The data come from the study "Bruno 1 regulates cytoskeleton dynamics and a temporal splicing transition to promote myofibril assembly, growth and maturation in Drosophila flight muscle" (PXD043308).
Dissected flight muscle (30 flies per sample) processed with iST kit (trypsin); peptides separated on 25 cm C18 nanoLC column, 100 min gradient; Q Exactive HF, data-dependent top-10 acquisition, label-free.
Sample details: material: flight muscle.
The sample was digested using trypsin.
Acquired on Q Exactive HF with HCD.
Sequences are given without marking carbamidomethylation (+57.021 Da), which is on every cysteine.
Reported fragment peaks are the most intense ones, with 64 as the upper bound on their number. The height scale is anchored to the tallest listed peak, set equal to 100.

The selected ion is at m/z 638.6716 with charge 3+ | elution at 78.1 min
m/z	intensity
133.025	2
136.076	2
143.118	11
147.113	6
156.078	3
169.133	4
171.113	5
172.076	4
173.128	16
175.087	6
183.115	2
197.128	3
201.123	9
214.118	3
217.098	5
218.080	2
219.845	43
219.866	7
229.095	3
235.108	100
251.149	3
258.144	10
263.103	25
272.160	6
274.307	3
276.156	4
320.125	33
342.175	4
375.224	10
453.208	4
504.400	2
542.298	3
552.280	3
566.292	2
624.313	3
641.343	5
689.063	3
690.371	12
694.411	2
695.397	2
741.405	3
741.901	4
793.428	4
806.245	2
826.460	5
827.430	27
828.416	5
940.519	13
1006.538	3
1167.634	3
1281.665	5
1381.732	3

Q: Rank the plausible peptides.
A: DFGLTVNNLLHSIDVEK
Probability correct: 99%

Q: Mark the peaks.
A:
143.118 GL-CO internal
147.113 y1+
171.113 GL internal
173.128 TV-CO internal
183.115 TV-H2O internal
201.123 TV internal
214.118 VN internal
229.095 NN internal
235.108 a2+
251.149 LH internal
258.144 y2-H2O+
263.103 b2+
272.160 GLT internal
276.156 y2+
320.125 b3+
342.175 NNL internal
375.224 y3+
453.208 HSID internal
641.343 y11++
690.371 y6+
741.405 y13++
741.901 y13++ 13C
826.460 y15++
827.430 y7+
940.519 y8+
1167.634 y10+
1281.665 y11+

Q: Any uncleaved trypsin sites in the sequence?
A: Zero missed sites.

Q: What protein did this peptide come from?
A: Calcyclin-binding protein (Dmel\CG3226, Q9W3Y3), residues 117 to 133.

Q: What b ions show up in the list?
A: b2 and b3.